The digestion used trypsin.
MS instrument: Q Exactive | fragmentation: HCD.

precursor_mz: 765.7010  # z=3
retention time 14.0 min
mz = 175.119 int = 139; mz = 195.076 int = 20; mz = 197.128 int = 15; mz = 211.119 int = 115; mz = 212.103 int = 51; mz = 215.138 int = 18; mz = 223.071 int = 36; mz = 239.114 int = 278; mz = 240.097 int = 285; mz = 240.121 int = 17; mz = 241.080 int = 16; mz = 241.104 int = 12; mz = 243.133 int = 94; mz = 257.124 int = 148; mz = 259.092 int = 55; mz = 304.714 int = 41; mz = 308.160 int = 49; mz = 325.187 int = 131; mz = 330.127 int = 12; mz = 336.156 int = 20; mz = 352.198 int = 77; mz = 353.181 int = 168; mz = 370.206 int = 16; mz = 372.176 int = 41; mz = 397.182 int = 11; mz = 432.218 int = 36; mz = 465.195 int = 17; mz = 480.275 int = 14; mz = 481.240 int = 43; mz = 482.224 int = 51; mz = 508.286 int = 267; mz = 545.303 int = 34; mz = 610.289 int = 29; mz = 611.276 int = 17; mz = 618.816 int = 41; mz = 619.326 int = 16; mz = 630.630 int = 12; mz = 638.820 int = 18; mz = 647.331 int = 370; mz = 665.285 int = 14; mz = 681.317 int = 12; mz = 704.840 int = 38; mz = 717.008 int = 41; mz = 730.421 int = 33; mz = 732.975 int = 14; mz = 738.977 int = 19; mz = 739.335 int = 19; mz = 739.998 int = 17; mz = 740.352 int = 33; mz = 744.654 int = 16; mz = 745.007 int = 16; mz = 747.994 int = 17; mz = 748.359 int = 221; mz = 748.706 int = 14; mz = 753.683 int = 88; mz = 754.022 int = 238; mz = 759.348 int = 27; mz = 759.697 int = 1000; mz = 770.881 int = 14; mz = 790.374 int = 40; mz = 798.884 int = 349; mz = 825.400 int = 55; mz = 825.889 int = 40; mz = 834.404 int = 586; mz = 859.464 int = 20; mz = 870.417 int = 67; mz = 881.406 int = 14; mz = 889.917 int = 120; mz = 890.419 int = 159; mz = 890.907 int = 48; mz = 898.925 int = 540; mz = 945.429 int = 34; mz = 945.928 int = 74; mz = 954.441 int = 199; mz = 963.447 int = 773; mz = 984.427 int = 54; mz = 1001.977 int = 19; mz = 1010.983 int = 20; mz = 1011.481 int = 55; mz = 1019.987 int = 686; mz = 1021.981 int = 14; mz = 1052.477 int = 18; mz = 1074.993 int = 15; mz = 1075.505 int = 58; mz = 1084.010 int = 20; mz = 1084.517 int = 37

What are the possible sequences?
QQIEEATSDYDREK[Carbamidomethyl]LQER
Match confidence: probable, 85%
Also possible: nothing close

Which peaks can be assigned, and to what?
y1 at 175.119, y3 at 432.218, y4 at 545.303, y5 at 730.421, y6 at 859.464, y7 2+ at 508.286, y9 2+ at 647.331, y10 2+ at 704.840, y11 2+ at 748.359, y12 2+ at 798.884, y13 2+ at 834.404, y14 2+ at 898.925, y15 2+ at 963.447, y16 2+ at 1019.987, y17 2+ at 1084.010, b2 at 257.124, b3 at 370.206, y9-NH3 2+ at 638.820, y12-NH3 2+ at 790.374, y13-H2O 2+ at 825.400, y13-NH3 2+ at 825.889, y14-H2O 2+ at 889.917, y14-NH3 2+ at 890.419, y15-H2O 2+ at 954.441, y16-H2O 2+ at 1010.983, y16-NH3 2+ at 1011.481, y17-NH3 2+ at 1075.505, b2-H2O at 239.114, b2-NH3 at 240.097, b3-H2O at 352.198, b3-NH3 at 353.181, b4-H2O at 481.240, b4-NH3 at 482.224, b5-H2O at 610.289, b6-H2O at 681.317, b9-H2O at 984.427, b17-NH3 2+ at 1052.477, prec-H2O 3+ at 759.697, int IE-CO at 215.138, int EE-H2O at 241.080, int IE at 243.133, int EE at 259.092, int EEA at 330.127, int IEE at 372.176, y17 2+ M+1 at 1084.517

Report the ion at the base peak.
The annotation at m/z 759.697 is prec-H2O 3+, which stands for the whole peptide after loss of water.

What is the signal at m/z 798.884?
m/z 798.884 is assigned as y12 2+, that is, the last 12 residues (TSDYDREKLQER), charge 2+.

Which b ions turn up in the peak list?
b2 and b3.

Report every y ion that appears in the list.
y1, y3, y4, y5, y6, y7, y9, y10, y11, y12, y13, y14, y15, y16 and y17.